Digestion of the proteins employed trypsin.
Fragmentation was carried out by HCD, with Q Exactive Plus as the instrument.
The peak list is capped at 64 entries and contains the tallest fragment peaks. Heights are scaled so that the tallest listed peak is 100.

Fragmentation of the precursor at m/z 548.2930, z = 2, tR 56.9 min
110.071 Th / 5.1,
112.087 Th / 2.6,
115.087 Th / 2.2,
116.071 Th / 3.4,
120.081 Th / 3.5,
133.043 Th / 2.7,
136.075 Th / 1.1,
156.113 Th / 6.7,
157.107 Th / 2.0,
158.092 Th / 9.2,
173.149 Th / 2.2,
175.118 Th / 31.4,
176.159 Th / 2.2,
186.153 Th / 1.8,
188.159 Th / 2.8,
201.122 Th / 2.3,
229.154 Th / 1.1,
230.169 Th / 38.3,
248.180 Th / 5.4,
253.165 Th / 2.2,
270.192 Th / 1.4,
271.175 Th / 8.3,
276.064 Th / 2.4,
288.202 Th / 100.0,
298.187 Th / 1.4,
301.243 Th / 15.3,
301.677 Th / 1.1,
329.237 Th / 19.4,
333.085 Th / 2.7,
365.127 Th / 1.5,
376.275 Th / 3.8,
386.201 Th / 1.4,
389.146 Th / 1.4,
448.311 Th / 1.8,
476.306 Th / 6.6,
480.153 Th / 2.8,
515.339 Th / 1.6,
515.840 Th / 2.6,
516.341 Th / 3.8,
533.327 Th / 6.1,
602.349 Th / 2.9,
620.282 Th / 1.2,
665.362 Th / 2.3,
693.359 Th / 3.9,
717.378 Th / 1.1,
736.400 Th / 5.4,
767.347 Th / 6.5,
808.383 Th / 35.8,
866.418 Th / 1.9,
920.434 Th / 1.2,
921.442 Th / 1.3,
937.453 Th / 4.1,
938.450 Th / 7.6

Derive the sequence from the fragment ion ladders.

Taking the precursor at m/z 548.2930 with its charge of 2+, we get a neutral mass of 1094.571 Da.

y ladder, read from the C-terminal end, beginning with water plus a proton (19.018):
y1 175.118: +156.100 = R
y2 288.202: +113.084 = L/I
y 620.282: +332.080 = a gap, left open
y 767.347: +147.065 = F
The whole peptide (MH+) lies 328.23 above the last y ion, matching V with the terminal +229.16

Series: b; read from: N-terminus; start: a proton (1.007):
b1 329.237: +328.230 = V with the terminal +229.16
b2 476.306: +147.069 = F
b3 533.327: +57.021 = G
b4 693.359: +160.032 = C(+57.02)
b5 808.383: +115.024 = D
Remainder from the last b ion to MH+ minus water: 269.19 = a gap that may be L/I + R (this step gives no order)

We match the spectrum to [TMT6plex]-VFGC[Carbamidomethyl]DLR, calculated mass 1094.575 Da. Note that the steps do not separate L from I.

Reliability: 99%
Peak annotations: {"immonium R-NH3": 112.087, "immonium F": 120.081, "immonium C(cam)": 133.043, "y1-H2O": 157.107, "y1-NH3": 158.092, "y1": 175.118, "intact tag": 230.169, "y2-H2O": 270.192, "y2-NH3": 271.175, "int C[Carbamidomethyl]D": 276.064, "y2": 288.202, "a1": 301.243, "b1": 329.237, "int GC[Carbamidomethyl]D": 333.085, "int FGC[Carbamidomethyl]": 365.127, "y3-NH3": 386.201, "int C[Carbamidomethyl]DL": 389.146, "a2": 448.311, "b2": 476.306, "int FGC[Carbamidomethyl]D": 480.153, "b3": 533.327, "y5": 620.282, "a4": 665.362, "b4": 693.359, "y6": 767.347, "b5": 808.383}